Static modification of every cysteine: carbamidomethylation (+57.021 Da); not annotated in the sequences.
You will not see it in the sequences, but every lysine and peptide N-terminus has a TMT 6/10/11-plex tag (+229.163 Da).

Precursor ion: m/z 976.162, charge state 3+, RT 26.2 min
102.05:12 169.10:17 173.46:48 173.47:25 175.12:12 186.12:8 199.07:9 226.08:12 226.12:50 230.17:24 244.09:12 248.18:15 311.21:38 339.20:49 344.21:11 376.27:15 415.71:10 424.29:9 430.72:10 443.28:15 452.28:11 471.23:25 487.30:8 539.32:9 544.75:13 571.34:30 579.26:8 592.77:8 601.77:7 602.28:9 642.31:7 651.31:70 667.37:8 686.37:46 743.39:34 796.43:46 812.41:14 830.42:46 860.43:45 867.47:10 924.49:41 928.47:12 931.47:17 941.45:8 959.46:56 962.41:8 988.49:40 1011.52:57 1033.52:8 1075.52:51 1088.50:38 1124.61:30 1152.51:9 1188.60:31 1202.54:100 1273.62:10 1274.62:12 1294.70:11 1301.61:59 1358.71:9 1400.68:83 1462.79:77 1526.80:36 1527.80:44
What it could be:
1. NVQDGSEENVVPAGLISGAPM[Oxidation]ELQAR (prob. 99%)
Modifications: oxidation on M21
Molecular formula: C120[13C]4H205N34[15N]O44S
Theoretical neutral mass: 2925.4705 Da
Intensity explained: 78%
Bond coverage: 19 of 25
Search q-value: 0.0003
Organism: Chaetomium thermophilum
Observed mass: 2925.464 Da
Interpreted peaks:
m/z 1202.54: b9
m/z 1400.68: b11
m/z 1462.79: y15-CH4SO
m/z 1301.61: b10
m/z 1011.52: y10-CH4SO
m/z 959.46: b7
m/z 1075.52: y10
m/z 226.12: int(PAG)
m/z 339.20: int(PAGL)
m/z 796.43: y7-CH4SO
m/z 686.37: b4
m/z 830.42: b6
m/z 860.43: y7
m/z 1527.80: y15 M+1
m/z 924.49: y9-CH4SO
m/z 988.49: y9
m/z 1088.50: b8
m/z 1526.80: y15
m/z 743.39: b5
m/z 1188.60: y11
m/z 1124.61: y11-CH4SO
m/z 571.34: b3
m/z 230.17: intact tag
m/z 931.47: y8
m/z 169.10: int(PA)
m/z 443.28: b2
m/z 812.41: b6-H2O
m/z 1274.62: a10 M+1
m/z 102.05: E immonium
m/z 175.12: y1
m/z 244.09: int(QD)
m/z 452.28: int(PAGLI)
m/z 1294.70: y13-CH4SO
m/z 344.21: b1
m/z 1273.62: a10
m/z 430.72: y7 2+
m/z 867.47: y8-CH4SO
m/z 539.32: int(PAGLIS)
m/z 1358.71: y13
m/z 487.30: y4
m/z 941.45: b7-H2O

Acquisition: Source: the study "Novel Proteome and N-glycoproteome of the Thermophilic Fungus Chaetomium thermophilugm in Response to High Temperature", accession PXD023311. The sample was obtained from Thermochaetoides thermophila. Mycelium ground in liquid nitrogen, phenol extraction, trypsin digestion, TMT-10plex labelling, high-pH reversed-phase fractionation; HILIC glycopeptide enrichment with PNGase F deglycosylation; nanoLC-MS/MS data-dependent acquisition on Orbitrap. Recorded for this sample: strain: CGMCC 3.17990; material: mycelium; medium: CCM medium; time: 3 days growth; temperature: 30, 50 and 55 °C mixed in one TMT set; fraction: 11. Digestion enzyme: trypsin. The instrument was Q Exactive Plus, and the fragmentation method was HCD.